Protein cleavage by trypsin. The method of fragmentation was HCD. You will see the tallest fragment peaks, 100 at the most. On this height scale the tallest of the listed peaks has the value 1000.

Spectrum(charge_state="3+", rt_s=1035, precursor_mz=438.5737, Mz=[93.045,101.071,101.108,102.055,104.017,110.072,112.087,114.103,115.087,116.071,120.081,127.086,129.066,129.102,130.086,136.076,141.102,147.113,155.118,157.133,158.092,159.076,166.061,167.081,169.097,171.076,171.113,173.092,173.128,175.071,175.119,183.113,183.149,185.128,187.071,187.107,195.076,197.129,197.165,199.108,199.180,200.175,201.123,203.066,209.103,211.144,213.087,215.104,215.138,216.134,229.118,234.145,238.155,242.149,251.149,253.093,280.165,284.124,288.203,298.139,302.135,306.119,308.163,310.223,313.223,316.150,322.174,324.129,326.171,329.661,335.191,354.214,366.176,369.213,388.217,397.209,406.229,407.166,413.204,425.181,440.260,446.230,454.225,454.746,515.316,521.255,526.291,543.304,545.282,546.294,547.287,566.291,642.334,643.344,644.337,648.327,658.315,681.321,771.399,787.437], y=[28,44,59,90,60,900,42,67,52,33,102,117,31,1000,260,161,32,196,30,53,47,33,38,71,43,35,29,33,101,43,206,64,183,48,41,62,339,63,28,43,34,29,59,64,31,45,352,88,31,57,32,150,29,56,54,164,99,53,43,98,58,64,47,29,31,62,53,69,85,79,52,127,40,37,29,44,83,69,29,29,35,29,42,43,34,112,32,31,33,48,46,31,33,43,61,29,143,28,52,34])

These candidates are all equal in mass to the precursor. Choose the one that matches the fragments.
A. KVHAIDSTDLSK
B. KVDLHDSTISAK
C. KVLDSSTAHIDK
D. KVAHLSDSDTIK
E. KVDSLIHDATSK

E: KVDSLIHDATSK.

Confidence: firm
Peak labels: 129.10 (y1-H2O); 110.07 (imm. H); 130.09 (y1-NH3); 147.11 (y1); 234.15 (y2); 658.32 (y6); 521.26 (y5); 298.14 (internal DSL-H2O); 326.17 (b3-NH3); 406.23 (y4); 329.66 (y6^2); 324.13 (internal HDA); 316.15 (internal DSL); 101.11 (a1); 302.14 (internal VDS); 216.13 (y2-H2O); 284.12 (internal VDS-H2O); 335.19 (y3); 771.40 (y7); 211.14 (b2-NH3); 454.75 (b8^2); 366.18 (internal IHD); 526.29 (b5-NH3); 446.23 (b8-NH3^2); 413.20 (b4-NH3); 200.18 (a2); 388.22 (y4-H2O)